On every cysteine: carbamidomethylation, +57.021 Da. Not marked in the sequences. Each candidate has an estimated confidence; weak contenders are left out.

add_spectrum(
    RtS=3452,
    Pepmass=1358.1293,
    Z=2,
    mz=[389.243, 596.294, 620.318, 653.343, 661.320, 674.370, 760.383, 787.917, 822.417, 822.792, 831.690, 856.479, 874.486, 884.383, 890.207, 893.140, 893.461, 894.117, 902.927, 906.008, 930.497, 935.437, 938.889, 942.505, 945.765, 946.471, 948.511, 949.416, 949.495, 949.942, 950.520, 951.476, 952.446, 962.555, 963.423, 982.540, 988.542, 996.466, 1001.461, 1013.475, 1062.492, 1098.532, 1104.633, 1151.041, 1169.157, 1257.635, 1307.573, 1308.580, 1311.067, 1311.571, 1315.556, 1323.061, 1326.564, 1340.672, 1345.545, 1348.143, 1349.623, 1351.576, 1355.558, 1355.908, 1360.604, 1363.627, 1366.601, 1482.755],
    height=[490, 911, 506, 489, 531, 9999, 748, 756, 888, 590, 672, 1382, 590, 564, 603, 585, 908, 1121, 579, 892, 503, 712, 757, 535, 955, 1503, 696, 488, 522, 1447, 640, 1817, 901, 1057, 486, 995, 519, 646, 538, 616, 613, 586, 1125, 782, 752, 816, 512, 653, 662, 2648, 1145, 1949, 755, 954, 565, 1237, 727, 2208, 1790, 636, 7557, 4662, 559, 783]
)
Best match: VAEEVIFGDENVTTGASNDFMQVSR
Reliability: 0.60
Other candidates: n/a
Interpreted peaks:
prec-NH3 2+ 1349.623
y24 2+ 1308.580
y8 996.466
y5 620.318

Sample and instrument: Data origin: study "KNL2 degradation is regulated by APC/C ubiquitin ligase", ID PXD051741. Sample from Arabidopsis thaliana. Digestion of the proteins employed trypsin. Instrument | maXis.